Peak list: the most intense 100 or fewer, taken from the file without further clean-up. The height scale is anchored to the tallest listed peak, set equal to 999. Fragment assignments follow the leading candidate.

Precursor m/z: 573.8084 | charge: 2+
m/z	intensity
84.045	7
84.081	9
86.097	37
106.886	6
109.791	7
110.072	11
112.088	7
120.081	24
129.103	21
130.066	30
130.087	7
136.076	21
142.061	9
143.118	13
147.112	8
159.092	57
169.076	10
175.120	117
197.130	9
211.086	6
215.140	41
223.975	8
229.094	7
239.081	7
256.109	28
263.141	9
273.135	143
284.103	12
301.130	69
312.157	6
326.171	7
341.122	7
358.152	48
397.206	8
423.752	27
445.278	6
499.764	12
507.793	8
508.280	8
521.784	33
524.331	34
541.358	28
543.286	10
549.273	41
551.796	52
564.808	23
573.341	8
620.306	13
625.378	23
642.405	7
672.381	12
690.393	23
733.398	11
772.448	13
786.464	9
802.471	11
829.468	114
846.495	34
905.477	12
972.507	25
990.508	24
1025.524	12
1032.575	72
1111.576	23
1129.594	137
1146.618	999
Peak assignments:
- 175.120: y1 +R
- 541.358: y4 +PLR
- 642.405: y5 +T
- 846.495: y7 +GF
- 423.752: y7^2+
- 1032.575: y8 +W
- 301.130: b2 +NW
- 358.152: b3 +G
- 972.507: b8
- 524.331: y4-NH3
- 625.378: y5-NH3
- 772.448: y6-NH3
- 829.468: y7-NH3
- 508.280: y8-NH3^2+
- 284.103: b2-NH3
- 341.122: b3-NH3
- 273.135: a2
- 564.808: parent-H2O^2+
- 1146.618: parent
- 86.097: imm(L/I)
- 112.088: imm(R-NH3)
- 120.081: imm(F)
- 159.092: imm(W)
Putative IDs:
1) NWGFTPLRR: 90%
Formula: C53H79N17O12
Monoisotopic mass: 1145.6094 Da
Matched intensity: 72%
Protein match: Uncharacterized protein (BJF96_g7221, A0A2J8BXG0)
Residues: 170-178
Organism: Verticillium dahliae
Residues whose order the peaks leave open: P6-R8

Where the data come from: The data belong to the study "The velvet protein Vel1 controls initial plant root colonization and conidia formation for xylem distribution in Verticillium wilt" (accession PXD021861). Organism(s): Verticillium dahliae JR2. Digestion of the proteins employed trypsin. The mass spectrometer used for acquisition was Q Exactive HF. Multiply charged fragments may be listed at their singly charged m/z, since the data were charge-deconvoluted.